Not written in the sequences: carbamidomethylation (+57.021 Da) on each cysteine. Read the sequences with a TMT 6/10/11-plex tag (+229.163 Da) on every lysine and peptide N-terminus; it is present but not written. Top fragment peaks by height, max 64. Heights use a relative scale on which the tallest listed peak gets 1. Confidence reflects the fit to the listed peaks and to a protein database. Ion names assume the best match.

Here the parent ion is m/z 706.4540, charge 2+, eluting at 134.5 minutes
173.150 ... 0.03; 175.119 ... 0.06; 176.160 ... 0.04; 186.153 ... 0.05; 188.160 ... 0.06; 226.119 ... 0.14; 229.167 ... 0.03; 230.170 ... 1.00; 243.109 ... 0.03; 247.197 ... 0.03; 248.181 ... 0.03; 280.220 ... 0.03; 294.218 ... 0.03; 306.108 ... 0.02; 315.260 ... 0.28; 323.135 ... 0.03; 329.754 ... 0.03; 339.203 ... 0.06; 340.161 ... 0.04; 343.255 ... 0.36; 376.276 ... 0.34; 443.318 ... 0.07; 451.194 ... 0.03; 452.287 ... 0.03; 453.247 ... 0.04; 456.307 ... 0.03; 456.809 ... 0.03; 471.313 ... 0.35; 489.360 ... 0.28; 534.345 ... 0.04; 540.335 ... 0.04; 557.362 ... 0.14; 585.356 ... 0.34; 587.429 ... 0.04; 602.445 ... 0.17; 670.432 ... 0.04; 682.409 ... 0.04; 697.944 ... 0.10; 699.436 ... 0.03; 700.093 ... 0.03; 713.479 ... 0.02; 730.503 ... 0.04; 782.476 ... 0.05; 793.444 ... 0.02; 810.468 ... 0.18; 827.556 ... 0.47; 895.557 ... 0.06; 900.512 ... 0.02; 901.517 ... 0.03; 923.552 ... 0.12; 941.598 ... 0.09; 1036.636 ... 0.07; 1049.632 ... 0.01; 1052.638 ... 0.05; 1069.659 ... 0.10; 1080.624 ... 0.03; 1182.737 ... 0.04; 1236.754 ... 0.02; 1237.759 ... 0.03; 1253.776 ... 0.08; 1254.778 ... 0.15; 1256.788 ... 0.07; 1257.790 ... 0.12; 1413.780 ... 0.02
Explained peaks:
mz,ion
376.28,y1 +K
489.36,y2 +L
602.45,y3 +I
730.50,y4 +Q
827.56,y5 +P
941.60,y6 +N
1069.66,y7 +Q
343.26,b1 +I
471.31,b2 +Q
585.36,b3 +N
682.41,b4 +P
810.47,b5 +Q
923.55,b6 +I
1036.64,b7 +L
713.48,y4-NH3
1052.64,y7-NH3
793.44,b5-NH3
315.26,a1
443.32,a2
557.36,a3
782.48,a5
895.56,a6
697.94,precursor-NH3²⁺
226.12,int. PQ
243.11,int. QN
339.20,int. PQI
340.16,int. QNP
452.29,int. PQIL
453.25,int. NPQI
230.17,intact tag
Likeliest peptide: IQNPQILK [99%]
Modifications: only the fixed ones
Formula: C59[13C]8H116N14[15N]2O16
Precursor error: -2.1 ppm
Stretches of unproven order: none

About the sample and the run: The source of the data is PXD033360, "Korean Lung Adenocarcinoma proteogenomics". The sample was sourced from Homo sapiens. The sample: material: lung tissue; clinical group: never-smoker lung adenocarcinoma without EGFR or ALK alteration; extract: tryptic peptides, high-pH reversed-phase fraction, global proteome; fraction: 17. Proteolysis was carried out with trypsin. The spectra come from Q Exactive, and fragmentation was by HCD.